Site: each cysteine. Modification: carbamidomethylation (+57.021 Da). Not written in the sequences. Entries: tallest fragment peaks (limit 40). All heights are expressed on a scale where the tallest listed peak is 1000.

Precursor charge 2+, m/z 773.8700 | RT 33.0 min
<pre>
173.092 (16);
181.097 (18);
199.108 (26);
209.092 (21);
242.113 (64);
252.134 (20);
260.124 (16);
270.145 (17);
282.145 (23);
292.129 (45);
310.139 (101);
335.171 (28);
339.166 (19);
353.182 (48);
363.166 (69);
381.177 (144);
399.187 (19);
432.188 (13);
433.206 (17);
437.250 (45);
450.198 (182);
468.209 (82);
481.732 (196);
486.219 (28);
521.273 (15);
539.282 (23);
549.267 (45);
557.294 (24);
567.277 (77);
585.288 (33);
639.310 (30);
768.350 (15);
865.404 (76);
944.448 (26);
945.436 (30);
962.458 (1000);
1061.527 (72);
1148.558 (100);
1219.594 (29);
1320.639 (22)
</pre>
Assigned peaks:
* 437.250 = y3
* 639.310 = y5
* 768.350 = y6
* 865.404 = y7
* 433.206 = y7^2
* 962.458 = y8
* 481.732 = y8^2
* 1061.527 = y9
* 1148.558 = y10
* 1219.594 = y11
* 1320.639 = y12
* 399.187 = b4
* 486.219 = b5
* 585.288 = b6
* 944.448 = y8-H2O
* 945.436 = y8-NH3
* 209.092 = b2-H2O
* 310.139 = b3-H2O
* 381.177 = b4-H2O
* 468.209 = b5-H2O
* 567.277 = b6-H2O
* 199.108 = a2
* 557.294 = a6
* 173.092 = internal TA
* 242.113 = internal TAS-H2O
* 252.134 = internal PTA-H2O
* 260.124 = internal TAS
* 270.145 = internal PTA
Proposed peptides:
  EPTASVPPESDVYR - confident
Mods: none | Molecular formula: C67H103N17O25 | Mass error: -3.7 ppm | Protein match: PDZ and LIM domain protein 3 (PDLIM3, Q53GG5) | Location: 222-235 | Measured neutral mass: 1545.725 Da

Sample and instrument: Sampled organism(s): Homo sapiens. Dissociation method: HCD.